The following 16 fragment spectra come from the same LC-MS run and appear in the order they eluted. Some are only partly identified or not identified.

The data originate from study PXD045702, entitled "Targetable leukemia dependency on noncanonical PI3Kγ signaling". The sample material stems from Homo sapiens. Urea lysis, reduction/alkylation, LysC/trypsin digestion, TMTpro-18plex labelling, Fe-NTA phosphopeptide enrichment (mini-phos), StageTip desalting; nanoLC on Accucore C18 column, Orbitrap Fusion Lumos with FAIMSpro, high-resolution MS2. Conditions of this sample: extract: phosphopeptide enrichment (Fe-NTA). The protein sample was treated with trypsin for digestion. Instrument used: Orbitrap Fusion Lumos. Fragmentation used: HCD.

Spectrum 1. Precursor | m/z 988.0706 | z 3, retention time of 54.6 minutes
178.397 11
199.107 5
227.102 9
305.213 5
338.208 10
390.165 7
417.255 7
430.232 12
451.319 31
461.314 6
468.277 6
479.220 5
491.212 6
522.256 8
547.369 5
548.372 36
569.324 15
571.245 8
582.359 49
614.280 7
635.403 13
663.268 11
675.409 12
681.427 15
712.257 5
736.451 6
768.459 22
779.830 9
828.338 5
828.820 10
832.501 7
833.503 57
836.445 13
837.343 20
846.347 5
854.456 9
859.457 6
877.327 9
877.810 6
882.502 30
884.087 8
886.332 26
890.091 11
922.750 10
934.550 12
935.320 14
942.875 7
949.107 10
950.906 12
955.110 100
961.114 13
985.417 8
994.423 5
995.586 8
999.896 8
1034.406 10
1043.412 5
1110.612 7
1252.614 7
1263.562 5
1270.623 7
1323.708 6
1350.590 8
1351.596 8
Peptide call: (+304.21)-RVDS(+79.97)DS(+79.97)DS(+79.97)DSEDDINSVMK(+304.21)
How sure: 90%
Mass error: +0.5 ppm | Share of listed intensity explained: 30% | Species: Homo sapiens
Marked peaks:
305.213,whole tag
338.208,b3²⁺
430.232,b5-H3PO4²⁺
451.319,y1
461.314,b1
479.220,b5²⁺
571.245,b7-H3PO4²⁺
582.359,y2
675.409,b3
681.427,y3
712.257,b9-H3PO4²⁺
768.459,y4
859.457,b5-H3PO4
877.810,b12-H3PO4²⁺
882.502,y5
935.320,b13-H3PO4²⁺
995.586,y6
1110.612,y7

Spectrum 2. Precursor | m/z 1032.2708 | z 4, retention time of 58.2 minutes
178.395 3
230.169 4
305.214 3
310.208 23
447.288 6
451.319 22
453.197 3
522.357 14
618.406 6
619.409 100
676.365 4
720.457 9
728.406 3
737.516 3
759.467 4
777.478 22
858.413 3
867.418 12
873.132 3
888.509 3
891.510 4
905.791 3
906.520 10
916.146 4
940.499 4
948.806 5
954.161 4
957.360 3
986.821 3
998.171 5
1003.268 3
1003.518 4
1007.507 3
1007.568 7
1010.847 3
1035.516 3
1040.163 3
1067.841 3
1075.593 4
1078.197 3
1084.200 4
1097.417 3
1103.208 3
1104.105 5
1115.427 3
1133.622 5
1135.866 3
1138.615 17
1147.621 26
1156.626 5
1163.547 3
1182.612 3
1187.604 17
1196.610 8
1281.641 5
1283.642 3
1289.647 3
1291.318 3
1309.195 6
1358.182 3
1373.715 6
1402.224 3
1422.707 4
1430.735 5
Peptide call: (+304.21)-K(+304.21)S(+79.97)SFNVSDVARPEAAGSPPEEGGC(+57.02)TEGTPAK(+304.21) at M+1
How sure: 55%
Lower-ranked matches: (+304.21)-K(+304.21)SS(+79.97)FNVSDVARPEAAGSPPEEGGC(+57.02)TEGTPAK(+304.21) at M+1 (40%)
Same sequence; the site is what is uncertain.
Species: Homo sapiens
Marked peaks (best match):
305.214,whole tag
310.208,y3²⁺
447.288,b3-H3PO4²⁺
451.319,y1
453.197,internal PPEE
522.357,y2
619.409,y3
676.365,b6²⁺
720.457,y4
728.406,b8-H3PO4²⁺
737.516,b1
759.467,y5-H2O
777.478,y5
858.413,y14-H2O²⁺
867.418,y14²⁺
888.509,y6-H2O
891.510,b11-H3PO4²⁺
905.791,b20³⁺
906.520,y6
940.499,b11²⁺
948.806,b21³⁺
986.821,b23³⁺
1007.568,y7
1040.163,b24³⁺
1075.593,b15-H3PO4²⁺
1104.105,b16-H3PO4²⁺
1135.866,b27³⁺
1138.615,b4
1147.621,b17-H3PO4²⁺
1187.604,b17-H2O²⁺
1196.610,b17²⁺
1281.641,y10
1309.195,b20-H3PO4²⁺
1358.182,b20²⁺
1373.715,b21-H3PO4²⁺
1402.224,b22-H3PO4²⁺
1422.707,b21²⁺
1430.735,b23-H3PO4²⁺

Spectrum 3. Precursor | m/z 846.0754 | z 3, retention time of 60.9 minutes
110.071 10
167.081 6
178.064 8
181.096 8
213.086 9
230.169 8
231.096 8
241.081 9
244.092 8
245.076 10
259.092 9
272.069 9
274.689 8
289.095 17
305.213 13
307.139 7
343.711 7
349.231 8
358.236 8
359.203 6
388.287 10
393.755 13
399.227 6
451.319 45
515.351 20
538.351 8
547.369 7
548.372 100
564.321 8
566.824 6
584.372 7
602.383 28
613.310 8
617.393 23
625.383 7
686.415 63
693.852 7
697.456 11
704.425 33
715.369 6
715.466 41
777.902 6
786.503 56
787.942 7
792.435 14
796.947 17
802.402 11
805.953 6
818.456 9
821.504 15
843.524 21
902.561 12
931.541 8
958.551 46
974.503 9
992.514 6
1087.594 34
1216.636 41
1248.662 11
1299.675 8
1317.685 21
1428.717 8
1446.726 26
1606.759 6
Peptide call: (+304.21)-PLSLAGDEETEC(+57.02)QSS(+79.97)PK(+304.21)
How sure: 98%
Mass error: -0.7 ppm | Share of listed intensity explained: 67% | Species: Homo sapiens
Marked peaks:
213.086,internal ET-H2O
231.096,internal ET
241.081,internal EE-H2O
244.092,internal AGD
245.076,internal DE
259.092,internal EE
274.689,y2²⁺
289.095,internal C(+57.02)Q
305.213,whole tag
451.319,y1
515.351,b2
548.372,y2
584.372,b3-H2O
602.383,b3
617.393,y3-H3PO4
697.456,b4-H2O
704.425,y4-H3PO4
715.369,y3
715.466,b4
786.503,b5
802.402,y4
843.524,b6
958.551,b7
992.514,y6-H3PO4
1087.594,b8
1216.636,b9
1299.675,b10-H2O
1317.685,b10
1428.717,b11-H2O
1446.726,b11
1606.759,b12

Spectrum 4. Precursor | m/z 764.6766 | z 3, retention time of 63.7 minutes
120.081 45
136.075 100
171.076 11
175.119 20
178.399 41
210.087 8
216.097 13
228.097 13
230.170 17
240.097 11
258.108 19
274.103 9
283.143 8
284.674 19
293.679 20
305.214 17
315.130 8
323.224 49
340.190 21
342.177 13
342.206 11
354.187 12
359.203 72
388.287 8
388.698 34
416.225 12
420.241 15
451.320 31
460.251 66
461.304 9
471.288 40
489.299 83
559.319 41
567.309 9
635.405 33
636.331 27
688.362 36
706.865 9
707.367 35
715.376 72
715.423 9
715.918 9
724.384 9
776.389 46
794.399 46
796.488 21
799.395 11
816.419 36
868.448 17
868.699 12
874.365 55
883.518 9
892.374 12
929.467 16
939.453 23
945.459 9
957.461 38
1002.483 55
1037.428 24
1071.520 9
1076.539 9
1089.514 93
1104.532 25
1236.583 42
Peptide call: (+304.21)-DFS(+79.97)ASYFSGEQEVTPSR at M+1
How sure: 99%
Share of listed intensity explained: 56% | Species: Homo sapiens
Marked peaks:
120.081,immonium F
136.075,immonium Y
175.119,y1
240.097,internal EQ-H2O
258.108,internal EQ
274.103,internal SGE
305.214,whole tag
315.130,internal GEQ
342.177,y3-NH3
359.203,y3
420.241,b1
460.251,y4
559.319,y5
567.309,b2
636.331,b3-H3PO4
688.362,y6
707.367,b4-H3PO4
794.399,b5-H3PO4
799.395,y7-NH3
816.419,y7
874.365,b5-H2O
892.374,b5
945.459,y8
957.461,b6-H3PO4
1002.483,y9
1037.428,b6-H2O
1089.514,y10
1104.532,b7-H3PO4
1236.583,y11

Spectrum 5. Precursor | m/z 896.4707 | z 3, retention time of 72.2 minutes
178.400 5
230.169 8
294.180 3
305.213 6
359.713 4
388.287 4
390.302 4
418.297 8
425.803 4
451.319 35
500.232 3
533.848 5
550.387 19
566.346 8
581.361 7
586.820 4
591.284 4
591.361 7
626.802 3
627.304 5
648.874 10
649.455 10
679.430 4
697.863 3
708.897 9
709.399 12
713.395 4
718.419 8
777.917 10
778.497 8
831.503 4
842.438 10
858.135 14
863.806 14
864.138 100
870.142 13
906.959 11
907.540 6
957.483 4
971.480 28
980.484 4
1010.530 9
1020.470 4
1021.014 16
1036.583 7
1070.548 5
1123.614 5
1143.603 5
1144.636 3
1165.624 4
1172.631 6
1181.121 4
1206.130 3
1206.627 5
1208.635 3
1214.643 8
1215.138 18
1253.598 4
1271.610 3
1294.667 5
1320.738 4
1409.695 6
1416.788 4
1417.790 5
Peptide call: (+304.21)-RQSENIS(+79.97)APPVLSEDIDK(+304.21) at M+1
How sure: 60%
Lower-ranked matches: (+304.21)-RQS(+79.97)ENISAPPVLSEDIDK(+304.21) at M+1 (30%)
Same sequence; the site is what is uncertain.
Species: Homo sapiens
Marked peaks (best match):
305.213,whole tag
451.319,y1
566.346,y2
586.820,b8-H3PO4²⁺
591.284,b7-H2O²⁺
626.802,b8-H2O²⁺
627.304,b8-H2O²⁺ 13C
679.430,y3
708.897,y10²⁺
709.399,y10²⁺ 13C
1010.530,y6
1123.614,y7
1172.631,b8-H3PO4
1416.788,y10
1417.790,y10 13C

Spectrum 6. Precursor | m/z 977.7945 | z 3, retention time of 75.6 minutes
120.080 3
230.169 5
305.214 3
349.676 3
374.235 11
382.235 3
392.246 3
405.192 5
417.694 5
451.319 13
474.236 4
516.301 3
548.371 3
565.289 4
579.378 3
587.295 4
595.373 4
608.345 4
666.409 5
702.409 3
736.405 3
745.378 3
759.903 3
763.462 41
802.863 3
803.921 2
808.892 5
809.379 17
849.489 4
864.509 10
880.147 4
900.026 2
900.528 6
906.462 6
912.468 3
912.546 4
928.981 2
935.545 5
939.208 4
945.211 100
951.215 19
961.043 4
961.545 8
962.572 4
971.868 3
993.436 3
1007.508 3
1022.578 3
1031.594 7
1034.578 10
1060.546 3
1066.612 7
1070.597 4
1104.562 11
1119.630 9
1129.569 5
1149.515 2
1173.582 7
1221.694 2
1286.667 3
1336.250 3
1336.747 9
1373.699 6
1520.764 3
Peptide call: (+304.21)-S(+79.97)PHQLLS(+79.97)PSSFS(+79.97)PSATPSQK(+304.21)
How sure: 70%
Lower-ranked matches: (+304.21)-S(+79.97)PHQLLS(+79.97)PSS(+79.97)FSPSATPSQK(+304.21) (15%); (+304.21)-S(+79.97)PHQLLS(+79.97)PS(+79.97)SFSPSATPSQK(+304.21) (10%)
Same sequence; the site is what is uncertain.
Species: Homo sapiens
Marked peaks (best match):
120.080,immonium F
305.214,whole tag
382.235,y4²⁺
417.694,b4²⁺
451.319,y1
474.236,b5²⁺
565.289,b7-H3PO4²⁺
579.378,y2
608.345,b3-H3PO4
666.409,y3
736.405,b4-H3PO4
763.462,y4
803.921,y13-H3PO4²⁺
849.489,b5-H3PO4
864.509,y5
935.545,y6
962.572,b6-H3PO4
1022.578,y7
1060.546,b6
1119.630,y8
1129.569,b7-H3PO4

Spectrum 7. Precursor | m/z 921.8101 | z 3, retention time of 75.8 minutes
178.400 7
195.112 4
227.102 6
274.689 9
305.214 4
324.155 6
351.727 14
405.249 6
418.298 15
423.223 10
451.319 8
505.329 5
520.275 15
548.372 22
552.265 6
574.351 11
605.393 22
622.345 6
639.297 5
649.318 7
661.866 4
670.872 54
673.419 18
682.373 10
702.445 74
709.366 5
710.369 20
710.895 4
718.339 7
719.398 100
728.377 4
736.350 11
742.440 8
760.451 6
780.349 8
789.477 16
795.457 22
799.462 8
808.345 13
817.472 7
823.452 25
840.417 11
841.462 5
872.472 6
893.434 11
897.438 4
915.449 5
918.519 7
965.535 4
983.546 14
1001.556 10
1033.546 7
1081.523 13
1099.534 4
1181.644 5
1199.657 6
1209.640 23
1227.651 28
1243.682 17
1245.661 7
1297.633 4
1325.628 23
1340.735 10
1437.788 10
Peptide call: (+304.21)-LSS(+79.97)VSGPSPEPPPLDESPGPK(+304.21) at M+1
How sure: 95%
Share of listed intensity explained: 72% | Species: Homo sapiens
Marked peaks:
195.112,internal PP
227.102,internal PE
274.689,y2²⁺
305.214,whole tag
324.155,internal PEP
351.727,y4²⁺
405.249,internal PPPL
418.298,b1
423.223,internal PPLD
451.319,y1
505.329,b2
520.275,internal PPPLD
548.372,y2
552.265,internal PPLDE
574.351,b3-H3PO4
605.393,y3
622.345,y9²⁺
639.297,internal PPLDES
649.318,internal PPPLDE
661.866,y10-H2O²⁺
670.872,y10²⁺
673.419,b4-H3PO4
702.445,y4
719.398,y11²⁺
760.451,b5-H3PO4
789.477,y5
817.472,b6-H3PO4
840.417,b5-H2O
897.438,b6-H2O
915.449,b6
918.519,y6
1001.556,b8-H3PO4
1033.546,y7
1081.523,b8-H2O
1099.534,b8
1227.651,b10-H3PO4
1243.682,y9
1297.633,a10
1325.628,b10
1340.735,y10
1437.788,y11

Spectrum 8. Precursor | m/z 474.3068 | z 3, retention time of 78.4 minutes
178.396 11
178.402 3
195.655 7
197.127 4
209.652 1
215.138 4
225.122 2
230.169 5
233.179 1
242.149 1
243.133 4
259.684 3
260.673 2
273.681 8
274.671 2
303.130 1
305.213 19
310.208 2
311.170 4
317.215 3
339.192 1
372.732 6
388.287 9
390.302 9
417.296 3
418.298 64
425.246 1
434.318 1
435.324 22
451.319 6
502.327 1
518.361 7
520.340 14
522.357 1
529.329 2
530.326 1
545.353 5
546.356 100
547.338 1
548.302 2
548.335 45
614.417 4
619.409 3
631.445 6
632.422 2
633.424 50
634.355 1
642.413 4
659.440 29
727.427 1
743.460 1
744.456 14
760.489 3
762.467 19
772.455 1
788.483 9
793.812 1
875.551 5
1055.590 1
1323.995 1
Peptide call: (+304.21)-LQLELS(-18.01)K(+304.21)
How sure: 90%
Mass error: +2.8 ppm | Share of listed intensity explained: 70%
Marked peaks:
215.138,internal LE-CO
225.122,internal LE-H2O
242.149,internal QL
243.133,internal LE
260.673,y2²⁺
305.213,whole tag
317.215,y3²⁺
372.732,y4-H2O²⁺
390.302,a1
418.298,b1
451.319,y1
502.327,y2-H2O
518.361,a2
520.340,y2
529.329,b2-NH3
546.356,b2
631.445,a3
633.424,y3
642.413,b3-NH3
659.440,b3
744.456,y4-H2O
760.489,a4
762.467,y4
788.483,b4
875.551,y5

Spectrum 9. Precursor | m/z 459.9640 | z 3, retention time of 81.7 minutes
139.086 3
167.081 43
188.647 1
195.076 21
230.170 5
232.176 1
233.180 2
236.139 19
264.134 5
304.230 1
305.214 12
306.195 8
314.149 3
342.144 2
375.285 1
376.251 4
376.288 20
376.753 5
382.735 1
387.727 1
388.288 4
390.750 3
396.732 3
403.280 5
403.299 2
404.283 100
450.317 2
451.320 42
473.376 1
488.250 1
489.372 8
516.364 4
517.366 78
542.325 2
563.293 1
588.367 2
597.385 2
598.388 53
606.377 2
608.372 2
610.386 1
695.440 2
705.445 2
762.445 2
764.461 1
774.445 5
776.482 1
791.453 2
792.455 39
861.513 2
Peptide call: (+304.21)-VIPS(-18.01)PFK(+304.21)
How sure: 90%
Mass error: +1.8 ppm | Share of listed intensity explained: 70% | Species: Homo sapiens
Marked peaks:
139.086,internal PS(-18.01)-CO
167.081,internal PS(-18.01)
264.134,internal PS(-18.01)P
305.214,whole tag
314.149,internal S(-18.01)PF
376.288,a1
382.735,y4²⁺
404.283,b1
451.320,y1
489.372,a2
517.366,b2
598.388,y2
695.440,y3
764.461,y4
861.513,y5

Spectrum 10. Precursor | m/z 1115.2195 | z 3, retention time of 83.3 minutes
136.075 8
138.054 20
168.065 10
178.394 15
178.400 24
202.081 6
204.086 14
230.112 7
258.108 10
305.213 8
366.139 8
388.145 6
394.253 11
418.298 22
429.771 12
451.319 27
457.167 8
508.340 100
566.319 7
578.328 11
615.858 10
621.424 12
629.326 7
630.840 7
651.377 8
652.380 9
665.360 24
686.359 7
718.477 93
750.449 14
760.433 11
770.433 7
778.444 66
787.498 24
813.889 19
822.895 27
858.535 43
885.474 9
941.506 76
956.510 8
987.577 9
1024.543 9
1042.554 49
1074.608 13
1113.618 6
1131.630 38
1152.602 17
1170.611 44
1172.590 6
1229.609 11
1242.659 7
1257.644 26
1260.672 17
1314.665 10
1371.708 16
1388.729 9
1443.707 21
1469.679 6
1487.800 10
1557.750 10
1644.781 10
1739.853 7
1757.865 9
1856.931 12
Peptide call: (+304.21)-IC(+57.02)SIYTQSGENSLVQEGSEAS(+79.97)PIGK(+304.21) at M+1
How sure: 99%
Share of listed intensity explained: 81% | Species: Homo sapiens
Marked peaks:
136.075,immonium Y
202.081,internal NS
230.112,internal TQ
258.108,internal QE
305.213,whole tag
388.145,internal SGEN
394.253,y5-H3PO4²⁺
418.298,b1
429.771,y6-H3PO4²⁺
451.319,y1
508.340,y2
566.319,y9-H3PO4²⁺
578.328,b2
621.424,y3
630.840,y10-H3PO4²⁺
665.360,b3
718.477,y4
750.449,a4
760.433,b4-H2O
778.444,b4
787.498,y5-H3PO4
858.535,y6-H3PO4
885.474,y5
941.506,b5
956.510,y6
987.577,y7-H3PO4
1024.543,b6-H2O
1042.554,b6
1074.608,y8-H3PO4
1131.630,y9-H3PO4
1152.602,b7-H2O
1170.611,b7
1172.590,y8
1229.609,y9
1257.644,b8
1260.672,y10-H3PO4
1314.665,b9
1388.729,y11-H3PO4
1443.707,b10
1469.679,y11-NH3
1487.800,y12-H3PO4
1557.750,b11
1644.781,b12
1739.853,b13-H2O
1757.865,b13
1856.931,b14

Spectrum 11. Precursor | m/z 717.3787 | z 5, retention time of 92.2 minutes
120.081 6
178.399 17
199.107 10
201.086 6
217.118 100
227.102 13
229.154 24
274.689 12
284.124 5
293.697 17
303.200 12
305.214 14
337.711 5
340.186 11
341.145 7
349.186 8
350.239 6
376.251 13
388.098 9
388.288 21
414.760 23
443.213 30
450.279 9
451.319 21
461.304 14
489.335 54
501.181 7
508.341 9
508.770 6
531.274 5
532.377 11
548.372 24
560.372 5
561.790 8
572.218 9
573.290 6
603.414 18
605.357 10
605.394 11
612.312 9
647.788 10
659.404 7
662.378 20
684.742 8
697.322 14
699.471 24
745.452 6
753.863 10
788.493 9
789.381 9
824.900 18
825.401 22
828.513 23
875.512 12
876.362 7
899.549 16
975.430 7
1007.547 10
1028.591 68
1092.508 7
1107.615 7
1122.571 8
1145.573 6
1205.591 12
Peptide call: (+304.21)-ALPLEAEPPPGPPS(+79.97)PSVTTEGQAVK(+304.21)PEPT at M+1
How sure: 60%
Lower-ranked matches: (+304.21)-ALPLEAEPPPGPPSPS(+79.97)VTTEGQAVK(+304.21)PEPT at M+1 (15%); (+304.21)-ALPLEAEPPPGPPSPSVT(+79.97)TEGQAVK(+304.21)PEPT at M+1 (5%); (+304.21)-ALPLEAEPPPGPPSPSVTT(+79.97)EGQAVK(+304.21)PEPT at M+1 (5%)
Same sequence; the site is what is uncertain.
Species: Homo sapiens
Marked peaks (best match):
199.107,y2-H2O
217.118,y2
305.214,whole tag
340.186,internal PLE
349.186,internal PPPG
376.251,b1
443.213,y4
489.335,b2
603.414,internal AVK(+304.21)
659.404,internal K(+304.21)PE
699.471,b4
828.513,b5
875.512,y5
899.549,b6
1028.591,b7

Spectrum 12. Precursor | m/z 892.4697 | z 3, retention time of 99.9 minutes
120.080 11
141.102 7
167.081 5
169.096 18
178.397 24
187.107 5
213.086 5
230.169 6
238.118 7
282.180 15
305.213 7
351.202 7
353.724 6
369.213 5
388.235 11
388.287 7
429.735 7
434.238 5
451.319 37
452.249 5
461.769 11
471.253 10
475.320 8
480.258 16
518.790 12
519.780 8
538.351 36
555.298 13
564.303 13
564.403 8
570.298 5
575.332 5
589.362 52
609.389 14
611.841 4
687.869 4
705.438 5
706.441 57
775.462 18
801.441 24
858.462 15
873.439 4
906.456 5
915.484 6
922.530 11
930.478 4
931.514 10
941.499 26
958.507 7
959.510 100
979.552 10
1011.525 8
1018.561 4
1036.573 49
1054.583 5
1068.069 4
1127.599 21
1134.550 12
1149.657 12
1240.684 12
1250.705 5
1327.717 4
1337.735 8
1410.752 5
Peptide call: (+304.21)-GLNPDGTPALSTLGGFS(+79.97)PASK(+304.21)
How sure: 99%
Mass error: +0.3 ppm | Share of listed intensity explained: 76% | Species: Homo sapiens
Marked peaks:
120.080,immonium F
141.102,internal PA-CO
169.096,internal PA
213.086,internal PD
282.180,internal PAL
305.213,whole tag
353.724,y4²⁺
369.213,internal PALS
388.235,y5-H3PO4²⁺
451.319,y1
461.769,y6-H3PO4²⁺
475.320,b2
518.790,y8-H3PO4²⁺
538.351,y2
575.332,y9-H3PO4²⁺
589.362,b3
609.389,y3
706.441,y4
775.462,y5-H3PO4
801.441,b5
858.462,b6
873.439,y5
922.530,y6-H3PO4
931.514,a7
941.499,b7-H2O
959.510,b7
979.552,y7-H3PO4
1036.573,y8-H3PO4
1127.599,b9
1134.550,y8
1149.657,y9-H3PO4
1240.684,b10
1250.705,y10-H3PO4
1327.717,b11
1337.735,y11-H3PO4
1410.752,b12-H2O

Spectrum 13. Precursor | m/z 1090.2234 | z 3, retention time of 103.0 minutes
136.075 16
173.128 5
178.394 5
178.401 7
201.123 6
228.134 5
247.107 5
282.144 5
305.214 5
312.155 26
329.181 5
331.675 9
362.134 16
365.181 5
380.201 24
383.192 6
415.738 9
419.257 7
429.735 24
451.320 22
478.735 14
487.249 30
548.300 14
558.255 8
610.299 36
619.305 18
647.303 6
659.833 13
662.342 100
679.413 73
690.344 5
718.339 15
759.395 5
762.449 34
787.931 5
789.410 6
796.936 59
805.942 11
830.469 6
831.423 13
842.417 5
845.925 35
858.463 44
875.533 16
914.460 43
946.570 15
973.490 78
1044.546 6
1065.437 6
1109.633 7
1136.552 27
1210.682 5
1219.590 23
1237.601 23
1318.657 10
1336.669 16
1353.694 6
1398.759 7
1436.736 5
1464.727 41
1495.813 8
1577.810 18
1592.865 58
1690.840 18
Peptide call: (+304.21)-NENPVDYTVQIPPSTTYAIT(+79.97)PMK(+304.21) at M+1
How sure: 99%
Share of listed intensity explained: 72% | Species: Homo sapiens
Marked peaks:
136.075,immonium Y
173.128,internal TV-CO
201.123,internal TV
228.134,internal VQ
282.144,internal PPS
305.214,whole tag
312.155,internal PVD
329.181,internal TVQ
383.192,internal PPST
419.257,b1
451.320,y1
548.300,b2
647.303,internal PPSTTY
662.342,b3
679.413,y3
759.395,b4
762.449,y4-H3PO4
796.936,y12-H3PO4²⁺
830.469,a5
842.417,y4-H2O
845.925,y12²⁺
858.463,b5
875.533,y5-H3PO4
946.570,y6-H3PO4
973.490,b6
1044.546,y6
1109.633,y7-H3PO4
1136.552,b7
1210.682,y8-H3PO4
1219.590,b8-H2O
1237.601,b8
1318.657,b9-H2O
1336.669,b9
1398.759,y10-H3PO4
1436.736,a10
1464.727,b10
1495.813,y11-H3PO4
1577.810,b11
1592.865,y12-H3PO4
1690.840,y12

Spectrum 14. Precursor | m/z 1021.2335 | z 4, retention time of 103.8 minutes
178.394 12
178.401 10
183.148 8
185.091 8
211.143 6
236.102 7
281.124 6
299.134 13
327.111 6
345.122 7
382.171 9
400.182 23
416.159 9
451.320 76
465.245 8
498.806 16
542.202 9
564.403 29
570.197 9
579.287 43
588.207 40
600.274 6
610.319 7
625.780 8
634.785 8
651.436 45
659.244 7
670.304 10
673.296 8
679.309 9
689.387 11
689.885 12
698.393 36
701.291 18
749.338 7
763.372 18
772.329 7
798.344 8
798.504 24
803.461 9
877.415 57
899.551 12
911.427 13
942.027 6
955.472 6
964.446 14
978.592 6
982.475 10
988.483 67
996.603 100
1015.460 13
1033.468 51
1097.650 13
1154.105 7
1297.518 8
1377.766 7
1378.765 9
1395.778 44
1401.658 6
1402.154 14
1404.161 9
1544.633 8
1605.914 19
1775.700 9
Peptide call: (+304.21)-C(+57.02)NPSNSS(+79.97)PSSAAC(+57.02)APSC(+57.02)AGDLPLPSNTPTFSIK(+304.21) at M+1
How sure: 95%
Share of listed intensity explained: 73% | Species: Homo sapiens
Marked peaks:
183.148,internal LP-CO
185.091,internal PS
211.143,internal LP
281.124,internal NPS-H2O
299.134,internal NPS
327.111,internal PSC(+57.02)-H2O
345.122,internal PSC(+57.02)
400.182,internal PSNT
416.159,internal C(+57.02)APS
451.320,y1
465.245,b1
498.806,y6²⁺
564.403,y2
579.287,b2
588.207,internal PSC(+57.02)AGD
610.319,internal PLPSNT
651.436,y3
689.387,y10-H2O²⁺
689.885,y10-NH3²⁺
698.393,y10²⁺
763.372,b4
798.504,y4
803.461,y12²⁺
877.415,b5
899.551,y5
964.446,b6
978.592,y6-H2O
996.603,y6
1033.468,b7-H3PO4
1097.650,y7
1297.518,b9-H2O
1377.766,y10-H2O
1378.765,y10-H2O 13C
1395.778,y10
1544.633,b12
1605.914,y12
1775.700,b14

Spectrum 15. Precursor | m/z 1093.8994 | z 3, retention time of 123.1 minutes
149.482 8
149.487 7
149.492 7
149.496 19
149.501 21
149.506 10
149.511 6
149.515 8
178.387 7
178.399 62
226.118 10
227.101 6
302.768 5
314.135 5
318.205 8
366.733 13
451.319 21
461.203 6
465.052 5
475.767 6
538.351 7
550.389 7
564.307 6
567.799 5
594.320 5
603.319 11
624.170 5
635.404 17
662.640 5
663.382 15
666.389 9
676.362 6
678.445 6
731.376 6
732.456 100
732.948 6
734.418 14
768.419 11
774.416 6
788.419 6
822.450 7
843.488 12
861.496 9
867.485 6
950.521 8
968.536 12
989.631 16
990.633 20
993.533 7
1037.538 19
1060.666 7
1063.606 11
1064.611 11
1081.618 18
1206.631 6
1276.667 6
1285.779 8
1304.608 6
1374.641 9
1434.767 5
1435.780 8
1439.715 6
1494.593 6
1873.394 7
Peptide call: (+304.21)-GAMVASFS(+79.97)PAAGQLATPESFIEPPSK(+304.21) at M+1
How sure: 65%
Lower-ranked matches: (+304.21)-GAMVAS(+79.97)FSPAAGQLATPESFIEPPSK(+304.21) at M+1 (35%)
Same sequence; the site is what is uncertain.
Species: Homo sapiens
Marked peaks (best match):
227.101,internal PE
314.135,internal PES
318.205,y3²⁺
366.733,y4²⁺
451.319,y1
461.203,internal PESF
538.351,y2
564.307,b3
635.404,y3
663.382,b4
732.456,y4
734.418,b5
768.419,y11²⁺
843.488,y5-H2O
861.496,y5
1037.538,b8-H3PO4
1276.667,b11-H3PO4
1374.641,b11
1434.767,y10
1435.780,y10 13C

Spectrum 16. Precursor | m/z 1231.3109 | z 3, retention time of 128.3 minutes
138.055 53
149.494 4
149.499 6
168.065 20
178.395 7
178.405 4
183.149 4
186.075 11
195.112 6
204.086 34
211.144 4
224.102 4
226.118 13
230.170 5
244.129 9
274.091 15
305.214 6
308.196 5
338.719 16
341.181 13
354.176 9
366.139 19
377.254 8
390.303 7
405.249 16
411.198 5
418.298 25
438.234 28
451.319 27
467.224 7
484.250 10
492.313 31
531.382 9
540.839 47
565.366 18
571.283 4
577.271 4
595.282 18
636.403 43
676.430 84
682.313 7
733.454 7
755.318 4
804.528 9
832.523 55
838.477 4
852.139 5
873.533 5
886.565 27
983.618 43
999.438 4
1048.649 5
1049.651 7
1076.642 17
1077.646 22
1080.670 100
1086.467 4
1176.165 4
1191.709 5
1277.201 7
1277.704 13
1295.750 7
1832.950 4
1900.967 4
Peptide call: (+304.21)-LFAPVPFPSGSTEDVS(+79.97)PSGPQQPPPLPQK(+304.21) at M+2
How sure: 45%
Lower-ranked matches: (+304.21)-LFAPVPFPS(+79.97)GSTEDVSPSGPQQPPPLPQK(+304.21) at M+2 (15%); (+304.21)-LFAPVPFPSGSTEDVSPS(+79.97)GPQQPPPLPQK(+304.21) at M+2 (10%); (+304.21)-LFAPVPFPSGS(+79.97)TEDVSPSGPQQPPPLPQK(+304.21) at M+2 (10%); something unlisted (20%)
Same sequence; the site is what is uncertain.
Species: Homo sapiens
Marked peaks (best match):
183.149,internal PL-CO
195.112,internal PP
211.144,internal PL
226.118,internal PQ
305.214,whole tag
308.196,internal PPL
338.719,y3²⁺
354.176,internal PQQ
390.303,a1
405.249,internal PPPL
411.198,internal GPQQ
418.298,b1
451.319,y1
467.224,internal PSGPQ
492.313,y6²⁺
540.839,y7²⁺
565.366,b2
595.282,internal PSGPQQ
636.403,b3
676.430,y3
733.454,b4
804.528,a5
832.523,b5
886.565,y5
983.618,y6
1048.649,a7
1049.651,a7 13C
1076.642,b7
1077.646,b7 13C
1080.670,y7
1191.709,y8-NH3